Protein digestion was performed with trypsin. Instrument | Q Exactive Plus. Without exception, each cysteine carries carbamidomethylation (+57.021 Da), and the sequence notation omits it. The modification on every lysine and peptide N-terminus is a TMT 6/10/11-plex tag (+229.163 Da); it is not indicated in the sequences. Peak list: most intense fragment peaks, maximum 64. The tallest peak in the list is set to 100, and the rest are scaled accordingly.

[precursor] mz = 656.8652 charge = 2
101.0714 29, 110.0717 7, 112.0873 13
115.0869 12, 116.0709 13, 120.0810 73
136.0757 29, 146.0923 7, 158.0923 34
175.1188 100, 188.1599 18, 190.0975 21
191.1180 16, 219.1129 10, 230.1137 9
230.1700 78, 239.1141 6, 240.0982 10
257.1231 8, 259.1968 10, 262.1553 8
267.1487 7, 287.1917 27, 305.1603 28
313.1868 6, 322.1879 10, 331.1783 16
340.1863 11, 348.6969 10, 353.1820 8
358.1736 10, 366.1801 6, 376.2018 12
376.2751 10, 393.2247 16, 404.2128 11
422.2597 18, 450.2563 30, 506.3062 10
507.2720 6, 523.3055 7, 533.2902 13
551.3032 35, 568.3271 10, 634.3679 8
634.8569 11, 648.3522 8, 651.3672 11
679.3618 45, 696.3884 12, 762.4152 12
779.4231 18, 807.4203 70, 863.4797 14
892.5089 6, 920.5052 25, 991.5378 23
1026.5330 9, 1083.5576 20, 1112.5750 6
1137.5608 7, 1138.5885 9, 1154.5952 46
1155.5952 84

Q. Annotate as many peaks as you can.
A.
| m/z | ion |
|---|---|
| 101.0714 | immonium Q |
| 112.0873 | immonium R-NH3 |
| 120.0810 | immonium F |
| 136.0757 | immonium Y |
| 158.0923 | y1-NH3 |
| 175.1188 | y1 |
| 191.1180 | internal AF-CO |
| 219.1129 | internal AF |
| 230.1137 | internal TQ |
| 230.1700 | cleaved tag |
| 257.1231 | internal QQ |
| 259.1968 | a1 |
| 287.1917 | b1 |
| 305.1603 | y2-NH3 |
| 313.1868 | internal QLA |
| 322.1879 | y2 |
| 358.1736 | internal TQQ |
| 376.2018 | y3-NH3 |
| 393.2247 | y3 |
| 422.2597 | a2 |
| 450.2563 | b2 |
| 506.3062 | y4 |
| 523.3055 | a3 |
| 533.2902 | b3-H2O |
| 551.3032 | b3 |
| 634.3679 | y5 |
| 648.3522 | prec-NH3^2+ |
| 651.3672 | a4 |
| 679.3618 | b4 |
| 779.4231 | a5 |
| 807.4203 | b5 |
| 863.4797 | y7 |
| 892.5089 | a6 |
| 920.5052 | b6 |
| 991.5378 | b7 |
| 1026.5330 | y8 |

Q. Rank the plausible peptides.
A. GYTQQLAFR, 0.99

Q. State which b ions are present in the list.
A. b1, b2, b3, b4, b5, b6 and b7.